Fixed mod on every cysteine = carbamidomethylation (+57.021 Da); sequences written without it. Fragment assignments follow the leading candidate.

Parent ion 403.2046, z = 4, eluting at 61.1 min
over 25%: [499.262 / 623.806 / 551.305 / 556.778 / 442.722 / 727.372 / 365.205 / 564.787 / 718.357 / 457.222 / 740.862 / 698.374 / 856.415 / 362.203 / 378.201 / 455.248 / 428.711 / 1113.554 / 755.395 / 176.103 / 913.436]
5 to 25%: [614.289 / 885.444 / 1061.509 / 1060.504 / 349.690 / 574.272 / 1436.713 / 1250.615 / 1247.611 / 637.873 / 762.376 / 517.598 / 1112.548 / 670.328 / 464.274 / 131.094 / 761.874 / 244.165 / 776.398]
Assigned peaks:
244.165: y2+
131.094: z1+
365.205: z3+
464.274: z4+
551.305: z5+
698.374: z6+
349.690: z6++
755.395: z7+
378.201: z7++
442.722: z8++
1112.548: z10+
556.778: z10++
718.357: z13++
761.874: z14++
176.103: c2+
362.203: c4+
499.262: c5+
614.289: c6+
727.372: c7+
856.415: c8+
428.711: c8++
913.436: c9+
457.222: c9++
1060.504: c10+
574.272: c11++
623.806: c12++
740.862: c14++
885.444: z8+H+
1113.554: z10+H+
1250.615: z11+H+
1436.713: z13+H+
762.376: z14++ M+1
1061.509: c10+ M+1
Interpretation: ASSVHDIEGFSVHPK
Chance of being right: 99%
Competing matches: none found
Molecular formula: C71H108N20O23; Monoisotopic mass: 1608.7896 Da; Share of listed intensity explained: 88%; Backbone bonds with an ion: 12 of 14; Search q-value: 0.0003; Protein: Voltage-gated inwardly rectifying potassium channel KCNH7 (Kcnh7, Q9ER47); Location: 273-287; Measured neutral mass: 1608.789 Da; Residues whose order the peaks leave open: S3-V4, H13-P14

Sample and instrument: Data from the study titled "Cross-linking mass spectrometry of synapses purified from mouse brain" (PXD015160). Sample source (organism): Mus musculus. Enzyme used for proteolysis: trypsin. Measured on LTQ Orbitrap (ETD).